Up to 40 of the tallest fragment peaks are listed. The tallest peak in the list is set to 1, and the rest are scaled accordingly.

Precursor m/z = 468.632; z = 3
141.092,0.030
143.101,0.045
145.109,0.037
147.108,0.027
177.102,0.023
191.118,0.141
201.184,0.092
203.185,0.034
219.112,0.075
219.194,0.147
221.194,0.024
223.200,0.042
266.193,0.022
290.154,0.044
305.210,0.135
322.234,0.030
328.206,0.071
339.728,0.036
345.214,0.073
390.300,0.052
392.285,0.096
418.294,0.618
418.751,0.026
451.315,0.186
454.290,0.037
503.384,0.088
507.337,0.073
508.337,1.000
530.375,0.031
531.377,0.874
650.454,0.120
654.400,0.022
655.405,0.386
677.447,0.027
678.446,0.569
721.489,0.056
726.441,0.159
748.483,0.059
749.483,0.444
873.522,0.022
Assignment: [+304.2054]-LLFAFGK[+304.2054] [0.99]
Intensity explained: 82%; Backbone bonds with an ion: 6 of 6; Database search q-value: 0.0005; Protein: Spore protein YkvP/CgeB glycosyl transferase-like domain-containing protein (PTTT1_LOCUS33997, A0A8J9SBB4); Residues: 650-656
Assigned peaks: y1 = 451.315 | y2 = 508.337 | y3 = 655.405 | y3 2+ = 328.206 | y4 = 726.441 | b1 = 418.294 | b2 = 531.377 | b3 = 678.446 | b4 = 749.483 | a1 = 390.300 | a2 = 503.384 | a3 = 650.454 | a4 = 721.489 | FA-CO internal = 191.118 | FA internal = 219.112 | cleaved tag = 305.210

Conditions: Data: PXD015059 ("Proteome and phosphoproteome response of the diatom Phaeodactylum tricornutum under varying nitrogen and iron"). Species of origin: Phaeodactylum tricornutum. Conditions of this sample: material: cells. The digesting enzyme was trypsin. Spectra were acquired on LTQ Orbitrap Velos.